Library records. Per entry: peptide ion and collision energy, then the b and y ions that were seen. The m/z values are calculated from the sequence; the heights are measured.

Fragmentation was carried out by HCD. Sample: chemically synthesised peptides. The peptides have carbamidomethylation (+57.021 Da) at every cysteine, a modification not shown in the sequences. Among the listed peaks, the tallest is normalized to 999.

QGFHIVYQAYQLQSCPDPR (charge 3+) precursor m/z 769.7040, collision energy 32
- 175.119, Intensität 70 [y1]
- 272.172, Intensität 999 [y2]
- 470.215, Intensität 20 [b4]
- 484.251, Intensität 50 [y4]
- 487.248, Intensität 90 [b8^2]
- 522.767, Intensität 80 [b9^2]
- 583.299, Intensität 60 [b5]
- 644.282, Intensität 40 [y5]
- 682.367, Intensität 90 [b6]
- 731.314, Intensität 130 [y6]
- 845.430, Intensität 70 [b7]
- 859.373, Intensität 160 [y7]
- 972.457, Intensität 130 [y8]
- 973.489, Intensität 100 [b8]
- 1044.526, Intensität 160 [b9]
- 1100.515, Intensität 80 [y9]
- 1207.589, Intensität 50 [b10]
- 1263.579, Intensität 20 [y10]

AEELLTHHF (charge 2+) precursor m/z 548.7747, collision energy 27
- 166.086, Intensität 80 [y1]
- 201.087, Intensität 999 [b2]
- 303.145, Intensität 360 [y2]
- 327.672, Intensität 30 [y5^2]
- 330.130, Intensität 769 [b3]
- 384.214, Intensität 60 [y6^2]
- 440.204, Intensität 210 [y3]
- 443.214, Intensität 330 [b4]
- 448.735, Intensität 460 [y7^2]
- 466.235, Intensität 120 [b8^2]
- 513.256, Intensität 240 [y8^2]
- 541.252, Intensität 759 [y4]
- 556.298, Intensität 80 [b5]
- 654.336, Intensität 879 [y5]
- 657.345, Intensität 30 [b6]
- 767.420, Intensität 679 [y6]
- 794.404, Intensität 40 [b7]
- 896.462, Intensität 829 [y7]
- 931.463, Intensität 60 [b8]
- 1025.505, Intensität 40 [y8]

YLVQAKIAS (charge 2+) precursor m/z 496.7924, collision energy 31
- 106.050, Intensität 180 [y1]
- 177.087, Intensität 100 [y2]
- 277.155, Intensität 999 [b2]
- 290.171, Intensität 30 [y3]
- 309.184, Intensität 30 [y6^2]
- 358.719, Intensität 100 [y7^2]
- 376.223, Intensität 70 [b3]
- 418.266, Intensität 160 [y4]
- 489.303, Intensität 340 [y5]
- 504.282, Intensität 40 [b4]
- 575.319, Intensität 60 [b5]
- 617.362, Intensität 330 [y6]
- 703.414, Intensität 50 [b6]
- 716.430, Intensität 480 [y7]
- 816.498, Intensität 70 [b7]
- 829.514, Intensität 70 [y8]
- 887.535, Intensität 40 [b8]

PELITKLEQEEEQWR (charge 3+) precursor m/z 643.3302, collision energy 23
- 175.119, Intensität 50 [y1]
- 227.103, Intensität 470 [b2]
- 340.187, Intensität 210 [b3]
- 361.198, Intensität 30 [y2]
- 453.271, Intensität 80 [b4]
- 462.774, Intensität 30 [b8^2]
- 489.257, Intensität 50 [y3]
- 502.725, Intensität 30 [y7^2]
- 526.803, Intensität 30 [b9^2]
- 554.318, Intensität 20 [b5]
- 567.247, Intensität 20 [y8^2]
- 591.324, Intensität 60 [b10^2]
- 618.299, Intensität 70 [y4]
- 655.846, Intensität 30 [b11^2]
- 687.836, Intensität 50 [y10^2]
- 720.367, Intensität 40 [b12^2]
- 738.360, Intensität 270 [y11^2]
- 747.342, Intensität 80 [y5]
- 784.396, Intensität 10 [b13^2]
- 794.902, Intensität 410 [y12^2]
- 851.444, Intensität 999 [y13^2]
- 876.385, Intensität 50 [y6]
- 915.965, Intensität 300 [y14^2]
- 1004.443, Intensität 60 [y7]
- 1133.486, Intensität 30 [y8]
- 1246.570, Intensität 30 [y9]

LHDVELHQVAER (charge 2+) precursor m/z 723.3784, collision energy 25
- 175.119, Intensität 200 [y1]
- 251.150, Intensität 739 [b2]
- 366.177, Intensität 370 [b3]
- 375.199, Intensität 140 [y3]
- 465.246, Intensität 320 [b4]
- 474.267, Intensität 70 [y4]
- 594.288, Intensität 280 [b5]
- 598.307, Intensität 529 [y10^2]
- 602.326, Intensität 200 [y5]
- 666.836, Intensität 799 [y11^2]
- 707.372, Intensität 350 [b6]
- 739.385, Intensität 490 [y6]
- 844.431, Intensität 290 [b7]
- 852.469, Intensität 300 [y7]
- 972.490, Intensität 80 [b8]
- 981.511, Intensität 529 [y8]
- 1080.580, Intensität 300 [y9]
- 1195.607, Intensität 999 [y10]
- 1271.638, Intensität 90 [b11]

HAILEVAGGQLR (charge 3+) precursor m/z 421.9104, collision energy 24
- 175.119, Intensität 30 [y1]
- 209.103, Intensität 50 [b2]
- 265.656, Intensität 40 [y5^2]
- 282.661, Intensität 40 [b5^2]
- 288.203, Intensität 30 [y2]
- 301.174, Intensität 180 [y6^2]
- 322.187, Intensität 70 [b3]
- 332.195, Intensität 60 [b6^2]
- 350.709, Intensität 30 [y7^2]
- 367.713, Intensität 40 [b7^2]
- 416.262, Intensität 30 [y3]
- 435.271, Intensität 130 [b4]
- 473.283, Intensität 170 [y4]
- 530.305, Intensität 999 [y5]
- 564.314, Intensität 739 [b5]
- 601.342, Intensität 519 [y6]
- 663.382, Intensität 450 [b6]
- 700.410, Intensität 50 [y7]
- 734.420, Intensität 20 [b7]

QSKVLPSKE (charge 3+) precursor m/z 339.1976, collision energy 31
- 148.060, Intensität 80 [y1]
- 230.624, Intensität 390 [y4^2]
- 276.155, Intensität 539 [y2]
- 344.193, Intensität 60 [b3]
- 363.187, Intensität 500 [y3]
- 443.261, Intensität 120 [b4]
- 444.263, Intensität 30 [y8^2]
- 460.240, Intensität 999 [y4]
- 556.345, Intensität 30 [b5]
- 573.324, Intensität 70 [y5]

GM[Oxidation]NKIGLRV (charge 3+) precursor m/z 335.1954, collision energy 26
- 205.064, Intensität 60 [b2]
- 222.650, Intensität 10 [y4^2]
- 224.105, Intensität 20 [b4^2]
- 274.187, Intensität 70 [y2]
- 279.192, Intensität 10 [y5^2]
- 319.107, Intensität 40 [b3]
- 343.240, Intensität 50 [y6^2]
- 387.271, Intensität 100 [y3]
- 400.261, Intensität 120 [y7^2]
- 444.293, Intensität 999 [y4]
- 447.202, Intensität 50 [b4]
- 473.779, Intensität 30 [y8^2]
- 557.377, Intensität 220 [y5]

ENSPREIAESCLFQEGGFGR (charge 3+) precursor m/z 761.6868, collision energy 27
- 175.119, Intensität 40 [y1]
- 232.140, Intensität 120 [y2]
- 244.093, Intensität 50 [b2]
- 331.125, Intensität 30 [b3]
- 375.680, Intensität 70 [y7^2]
- 379.209, Intensität 70 [y3]
- 436.230, Intensität 170 [y4]
- 449.214, Intensität 330 [y8^2]
- 493.252, Intensität 709 [y5]
- 505.756, Intensität 50 [y9^2]
- 513.746, Intensität 110 [b9^2]
- 557.262, Intensität 80 [b10^2]
- 622.294, Intensität 679 [y6]
- 629.288, Intensität 90 [y11^2]
- 637.278, Intensität 130 [b11^2]
- 693.820, Intensität 110 [b12^2]
- 750.353, Intensität 899 [y7]
- 767.354, Intensität 70 [b13^2]
- 826.405, Intensität 110 [b7]
- 895.904, Intensität 60 [b15^2]
- 897.421, Intensität 999 [y8]
- 976.968, Intensität 60 [y17^2]
- 1010.505, Intensität 240 [y9]
- 1020.484, Intensität 60 [y18^2]
- 1026.485, Intensität 180 [b9]
- 1113.517, Intensität 140 [b10]
- 1170.536, Intensität 60 [y10]
- 1257.568, Intensität 50 [y11]
- 1273.548, Intensität 180 [b11]
- 1386.632, Intensität 200 [b12]
- 1533.700, Intensität 50 [b13]

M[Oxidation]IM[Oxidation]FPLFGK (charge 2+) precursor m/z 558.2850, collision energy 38
- 147.113, Intensität 380 [y1]
- 204.134, Intensität 779 [y2]
- 261.127, Intensität 260 [b2]
- 351.203, Intensität 859 [y3]
- 408.162, Intensität 280 [b3]
- 464.287, Intensität 150 [y4]
- 555.231, Intensität 120 [b4]
- 561.340, Intensität 999 [y5]
- 708.408, Intensität 350 [y6]
- 855.443, Intensität 140 [y7]